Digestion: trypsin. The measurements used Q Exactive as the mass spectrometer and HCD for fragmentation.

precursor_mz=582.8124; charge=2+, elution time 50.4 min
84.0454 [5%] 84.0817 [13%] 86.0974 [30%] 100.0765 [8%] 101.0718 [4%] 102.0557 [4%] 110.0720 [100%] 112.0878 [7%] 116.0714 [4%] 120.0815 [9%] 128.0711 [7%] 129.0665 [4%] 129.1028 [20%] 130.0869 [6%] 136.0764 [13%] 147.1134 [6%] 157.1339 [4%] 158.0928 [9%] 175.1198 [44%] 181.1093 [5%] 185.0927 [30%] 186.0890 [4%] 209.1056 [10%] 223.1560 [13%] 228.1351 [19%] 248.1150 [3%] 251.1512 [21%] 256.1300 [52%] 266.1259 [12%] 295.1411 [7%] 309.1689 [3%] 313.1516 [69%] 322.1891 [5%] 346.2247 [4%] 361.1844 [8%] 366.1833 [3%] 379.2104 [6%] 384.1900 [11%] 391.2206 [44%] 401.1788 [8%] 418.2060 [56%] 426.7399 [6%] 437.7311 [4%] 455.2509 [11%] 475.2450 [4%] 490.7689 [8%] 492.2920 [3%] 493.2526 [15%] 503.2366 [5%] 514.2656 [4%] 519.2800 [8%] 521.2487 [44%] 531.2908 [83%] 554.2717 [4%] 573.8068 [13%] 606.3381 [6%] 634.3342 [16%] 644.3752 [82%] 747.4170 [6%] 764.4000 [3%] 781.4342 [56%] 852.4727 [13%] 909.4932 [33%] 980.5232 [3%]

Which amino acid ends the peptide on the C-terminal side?
Arginine, R.

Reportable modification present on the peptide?
Yes. Modification entry: formylation on the N-terminus.

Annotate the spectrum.
y1 (175.1198); y3 (361.1844); y4 (418.2060); y5 (531.2908); y6 (644.3752); y7 (781.4342); y7²⁺ (391.2206); y8 (852.4727); y8²⁺ (426.7399); y9 (909.4932); y9²⁺ (455.2509); y10 (980.5232); y10²⁺ (490.7689); y11²⁺ (519.2800); b1 (128.0711); b2 (185.0927); b3 (256.1300); b4 (313.1516); b5 (384.1900); b6 (521.2487); b7 (634.3342); b8 (747.4170); y1-NH3 (158.0928); y4-NH3 (401.1788); y5-NH3 (514.2656); b4-H2O (295.1411); b6-H2O (503.2366); a1 (100.0765); a3 (228.1351); a6 (493.2526); a7 (606.3381); precursor-H2O²⁺ (573.8068); int. GA-CO (101.0718); int. GA (129.0665); int. AH-CO (181.1093); int. GAG (186.0890); int. AH (209.1056); int. HL-CO (223.1560); int. HL (251.1512); int. GAH (266.1259); int. AHL (322.1891); int. GAHL (379.2104); imm E-H2O (84.0454); imm L/I (86.0974); imm E (102.0557); imm H (110.0720); imm R-NH3 (112.0878)

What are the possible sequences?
{"(fo)-VGAGAHLLGGER": "90%"}

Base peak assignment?
The peak at m/z 110.0720 is the ion imm H, which here means the immonium ion of histidine.